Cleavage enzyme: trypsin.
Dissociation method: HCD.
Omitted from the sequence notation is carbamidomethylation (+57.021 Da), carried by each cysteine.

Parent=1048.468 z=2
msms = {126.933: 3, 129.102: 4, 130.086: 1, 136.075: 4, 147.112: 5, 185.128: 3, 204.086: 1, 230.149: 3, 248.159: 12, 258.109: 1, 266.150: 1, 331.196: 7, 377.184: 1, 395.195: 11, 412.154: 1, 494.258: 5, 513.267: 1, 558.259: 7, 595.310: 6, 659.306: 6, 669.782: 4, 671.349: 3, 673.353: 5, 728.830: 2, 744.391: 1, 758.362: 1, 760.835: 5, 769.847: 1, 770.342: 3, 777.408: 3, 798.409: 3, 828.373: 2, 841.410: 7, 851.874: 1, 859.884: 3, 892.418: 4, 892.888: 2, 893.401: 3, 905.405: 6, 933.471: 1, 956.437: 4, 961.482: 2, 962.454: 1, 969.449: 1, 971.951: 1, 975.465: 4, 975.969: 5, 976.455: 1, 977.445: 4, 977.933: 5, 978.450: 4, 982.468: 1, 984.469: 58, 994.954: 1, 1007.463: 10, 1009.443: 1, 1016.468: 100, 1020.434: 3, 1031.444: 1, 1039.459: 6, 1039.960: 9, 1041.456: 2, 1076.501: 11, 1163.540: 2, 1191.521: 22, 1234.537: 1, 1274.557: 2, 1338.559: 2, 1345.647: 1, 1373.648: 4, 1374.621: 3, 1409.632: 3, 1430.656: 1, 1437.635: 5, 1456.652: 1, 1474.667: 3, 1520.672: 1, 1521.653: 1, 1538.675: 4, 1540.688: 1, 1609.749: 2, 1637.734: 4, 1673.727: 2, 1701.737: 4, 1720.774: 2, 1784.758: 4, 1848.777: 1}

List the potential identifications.
LAEQAERYDDM[+15.9949]VTYM[+15.9949]TK (confidence 0.99)

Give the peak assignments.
{"parent-CH4SO(2+)": 1016.468, "b10": 1191.521, "y2": 248.159, "b9": 1076.501, "y3": 395.195, "parent-NH3(2+)": 1039.960, "y4": 558.259, "y3-CH4SO": 331.196, "y7-CH4SO": 841.410, "y7": 905.405, "y5": 659.306, "parent-H2O(2+)": 1039.459, "y5-CH4SO": 595.310, "b12": 1437.635, "b13-H2O(2+)": 760.835, "y4-CH4SO": 494.258, "y1": 147.112, "Y immonium": 136.075, "b14-CH4SO": 1637.734, "b14": 1701.737, "b11(2+)": 669.782, "y8-CH4SO": 956.437, "y1-H2O": 129.102, "b13": 1538.675, "y8": 1020.434, "a12": 1409.632, "b2": 185.128, "y2-H2O": 230.149, "b7": 798.409, "b11": 1338.559, "b11-CH4SO": 1274.557, "b8": 961.482, "internal TYM[+15.9949]": 412.154, "y1-NH3": 130.086, "y3-H2O": 377.184, "b13(2+)": 769.847, "b15": 1848.777, "b13-NH3": 1521.653, "b13-H2O": 1520.672, "b5": 513.267, "y6": 758.362, "a8": 933.471}

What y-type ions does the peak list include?
y1, y2, y3, y4, y5, y6, y7 and y8.

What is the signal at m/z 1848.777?
The ion observed at m/z 1848.777 is b15. It represents the first 15 residues (LAEQAERYDDMVTYM), charge 1+.